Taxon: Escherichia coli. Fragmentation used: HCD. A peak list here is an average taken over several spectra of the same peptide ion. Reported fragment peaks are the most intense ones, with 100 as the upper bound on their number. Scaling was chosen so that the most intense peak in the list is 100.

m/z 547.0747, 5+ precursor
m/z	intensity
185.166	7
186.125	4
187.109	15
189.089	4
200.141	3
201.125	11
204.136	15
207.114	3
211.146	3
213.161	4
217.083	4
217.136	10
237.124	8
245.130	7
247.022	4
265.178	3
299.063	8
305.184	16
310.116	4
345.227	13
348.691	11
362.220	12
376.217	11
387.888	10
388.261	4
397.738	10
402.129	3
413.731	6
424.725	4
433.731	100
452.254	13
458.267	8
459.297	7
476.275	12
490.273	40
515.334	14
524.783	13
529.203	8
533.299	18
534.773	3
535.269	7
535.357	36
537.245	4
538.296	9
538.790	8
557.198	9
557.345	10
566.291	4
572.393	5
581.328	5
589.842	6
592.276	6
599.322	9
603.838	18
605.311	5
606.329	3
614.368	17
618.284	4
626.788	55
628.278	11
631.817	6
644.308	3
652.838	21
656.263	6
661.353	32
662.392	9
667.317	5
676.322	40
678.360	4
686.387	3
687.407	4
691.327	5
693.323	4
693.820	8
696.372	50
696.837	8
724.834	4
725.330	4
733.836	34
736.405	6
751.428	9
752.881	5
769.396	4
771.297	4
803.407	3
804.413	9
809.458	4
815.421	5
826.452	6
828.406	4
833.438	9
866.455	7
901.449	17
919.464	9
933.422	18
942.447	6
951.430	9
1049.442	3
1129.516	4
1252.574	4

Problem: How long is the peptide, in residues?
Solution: Residues: 24.

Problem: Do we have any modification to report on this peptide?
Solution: Yes, it is modified: carbamidomethylation on C14.

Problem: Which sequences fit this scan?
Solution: IRSTVGHDLNLDVC(+57.02)SKCHPFFTGK - 0.99

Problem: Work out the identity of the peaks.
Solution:
433.731: b8++
696.372: y6
490.273: b9++
661.353: b12++
652.838: b12-NH3++
603.838: b11++
614.368: b6
305.184: y3
187.109: y2-NH3
204.136: y2
452.254: y4
201.125: TV internal
376.217: b7++
348.691: y6++
217.136: PF-CO internal
557.345: b5
599.322: y5
751.428: b7
538.296: b10-H2O++
833.438: y7
696.837: y12-H2O++
538.790: b10-H2O++ isotope
245.130: PF internal
866.455: b8
815.421: y7-H2O
189.089: ST internal
678.360: y6-H2O
186.125: y2-H2O
424.725: b8-H2O++
310.116: GHD internal

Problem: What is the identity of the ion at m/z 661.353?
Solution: You are looking at b12++ at m/z 661.353, which corresponds to the first 12 residues (IRSTVGHDLNLD), charge 2+.

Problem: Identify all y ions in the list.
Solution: y2, y3, y4, y5, y6 and y7.

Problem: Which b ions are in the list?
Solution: b5, b6, b7, b8, b9, b11 and b12.